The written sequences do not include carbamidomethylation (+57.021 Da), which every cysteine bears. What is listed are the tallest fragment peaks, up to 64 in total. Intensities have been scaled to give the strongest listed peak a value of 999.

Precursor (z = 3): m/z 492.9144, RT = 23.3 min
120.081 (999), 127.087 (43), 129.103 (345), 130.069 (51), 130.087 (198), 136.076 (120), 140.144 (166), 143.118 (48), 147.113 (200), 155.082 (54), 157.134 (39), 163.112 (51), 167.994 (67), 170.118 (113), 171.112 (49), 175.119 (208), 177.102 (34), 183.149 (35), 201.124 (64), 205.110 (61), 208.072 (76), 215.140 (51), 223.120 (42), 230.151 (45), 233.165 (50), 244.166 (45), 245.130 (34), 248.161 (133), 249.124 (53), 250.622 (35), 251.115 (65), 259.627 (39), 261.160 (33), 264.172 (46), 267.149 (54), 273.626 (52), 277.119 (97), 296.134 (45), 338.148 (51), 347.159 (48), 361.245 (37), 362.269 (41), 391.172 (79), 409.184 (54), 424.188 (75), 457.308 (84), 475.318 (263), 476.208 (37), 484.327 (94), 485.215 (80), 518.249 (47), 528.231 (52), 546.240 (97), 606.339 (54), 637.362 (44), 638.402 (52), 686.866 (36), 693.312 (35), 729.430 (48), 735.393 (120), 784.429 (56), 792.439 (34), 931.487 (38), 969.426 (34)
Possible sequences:
1. (+26.02)-SHSAHFFEFLTK, 0.85
2. something unlisted, 0.15
PTMs: an acetaldehyde adduct on the N-terminus; Monoisotopic mass: 1475.7197 Da; Bonds covered: 10 of 11; Measured neutral mass: 1475.721 Da; Residues the ladder does not order: S1-H2
Peak labels: Imm-F = 120.08 | y1-H2O = 129.10 | y1-NH3 = 130.09 | y1 = 147.11 | internal-LT = 215.14 | a2 = 223.12 | y2-H2O = 230.15 | internal-FL-CO = 233.17 | y2 = 248.16 | internal-FE-CO = 249.12 | b2 = 251.12 | internal-FL = 261.16 | b5 2+ = 273.63 | internal-FE = 277.12 | internal-HSA = 296.13 | b3 = 338.15 | b6 2+ = 347.16 | y3 = 361.25 | b4-H2O = 391.17 | b4 = 409.18 | internal-FFE = 424.19 | b8-H2O 2+ = 476.21 | b8 2+ = 485.22 | a5 = 518.25 | b5-H2O = 528.23 | b5 = 546.24 | y5 = 637.36 | b6 = 693.31 | y6 = 784.43 | y7 = 931.49 | b8 = 969.43

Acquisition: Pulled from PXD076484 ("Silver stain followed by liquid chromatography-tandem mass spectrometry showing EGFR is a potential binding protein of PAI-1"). The sample was sourced from Homo sapiens. The proteins underwent trypsin digestion. Fragmentation by HCD; spectra measured on Q Exactive Plus.